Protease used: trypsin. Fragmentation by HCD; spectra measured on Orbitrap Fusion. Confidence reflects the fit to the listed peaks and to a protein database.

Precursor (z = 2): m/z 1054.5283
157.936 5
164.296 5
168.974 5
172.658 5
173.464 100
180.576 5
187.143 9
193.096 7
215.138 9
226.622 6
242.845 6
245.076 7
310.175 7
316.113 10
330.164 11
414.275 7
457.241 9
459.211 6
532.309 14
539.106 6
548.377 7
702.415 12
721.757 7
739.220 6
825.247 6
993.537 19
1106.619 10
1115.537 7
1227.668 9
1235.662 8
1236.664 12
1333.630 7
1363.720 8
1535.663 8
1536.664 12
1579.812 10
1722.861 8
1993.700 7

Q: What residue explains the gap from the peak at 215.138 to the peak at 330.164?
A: That is a gap of 115.026, so it matches aspartate (D) (residue mass 115.027).

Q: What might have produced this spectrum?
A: TLDEASQQEIYQAVANTVK
Posterior probability: 99%
Alternative assignments: none found

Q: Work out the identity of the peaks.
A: 993.54 y9 | 532.31 y5 | 1236.66 y11 M+1 | 702.42 y7 | 330.16 b3 | 316.11 internal DEA | 1106.62 y10 | 215.14 b2 | 187.14 a2 | 1363.72 y12 | 1235.66 y11 | 459.21 b4

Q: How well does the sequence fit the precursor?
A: The theoretical value, m/z 1054.5289, yields a relative error of -0.6 ppm.

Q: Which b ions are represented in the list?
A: b2, b3 and b4.

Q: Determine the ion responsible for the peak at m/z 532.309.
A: m/z 532.309 represents y5, namely the last 5 residues (ANTVK), charge 1+.